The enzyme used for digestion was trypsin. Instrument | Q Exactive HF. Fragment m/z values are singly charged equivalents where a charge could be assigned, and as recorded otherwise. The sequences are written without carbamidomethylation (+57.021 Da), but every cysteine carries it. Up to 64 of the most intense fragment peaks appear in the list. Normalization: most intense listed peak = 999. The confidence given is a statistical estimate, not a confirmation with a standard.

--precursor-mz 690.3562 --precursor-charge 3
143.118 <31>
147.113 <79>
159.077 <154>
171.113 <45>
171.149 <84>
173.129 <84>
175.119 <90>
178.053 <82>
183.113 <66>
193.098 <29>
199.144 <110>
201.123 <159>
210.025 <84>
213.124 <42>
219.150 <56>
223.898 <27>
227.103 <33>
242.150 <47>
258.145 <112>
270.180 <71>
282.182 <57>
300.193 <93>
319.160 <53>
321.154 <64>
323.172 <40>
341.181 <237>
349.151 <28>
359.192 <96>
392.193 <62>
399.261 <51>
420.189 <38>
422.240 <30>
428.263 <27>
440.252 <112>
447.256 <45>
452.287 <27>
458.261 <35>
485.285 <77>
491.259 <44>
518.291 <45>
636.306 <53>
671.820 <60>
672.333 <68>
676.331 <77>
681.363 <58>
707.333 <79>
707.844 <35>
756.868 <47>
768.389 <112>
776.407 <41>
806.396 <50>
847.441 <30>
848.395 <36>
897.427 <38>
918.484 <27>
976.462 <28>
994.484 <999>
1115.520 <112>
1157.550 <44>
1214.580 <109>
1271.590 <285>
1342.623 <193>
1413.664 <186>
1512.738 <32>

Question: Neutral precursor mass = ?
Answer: Subtract 1.00728 from the m/z and multiply the result by 3: 2068.047 Da.

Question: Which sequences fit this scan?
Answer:
* SAVTVVVAAGGYPESYAKGDK, probability 99%

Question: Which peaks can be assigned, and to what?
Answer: {"147.113": "y1", "319.160": "y3", "447.256": "y4", "518.291": "y5", "681.363": "y6", "341.181": "y6++", "768.389": "y7", "897.427": "y8", "994.484": "y9", "1157.550": "y10", "1214.580": "y11", "1271.590": "y12", "636.306": "y12++", "1342.623": "y13", "671.820": "y13++", "1413.664": "y14", "707.333": "y14++", "1512.738": "y15", "756.868": "y15++", "806.396": "y16++", "159.077": "b2", "258.145": "b3", "359.192": "b4", "458.261": "b5", "976.462": "y9-H2O", "440.252": "b5-H2O", "143.118": "int AV-CO", "171.113": "int AV", "171.149": "int VV-CO", "173.129": "int VT-CO", "183.113": "int VT-H2O", "199.144": "int VV", "201.123": "int VT", "227.103": "int PE", "242.150": "int VAA", "270.180": "int VVA", "282.182": "int VTV-H2O", "300.193": "int VTV", "349.151": "int AGGY", "399.261": "int VTVV", "676.331": "int PESYAK"}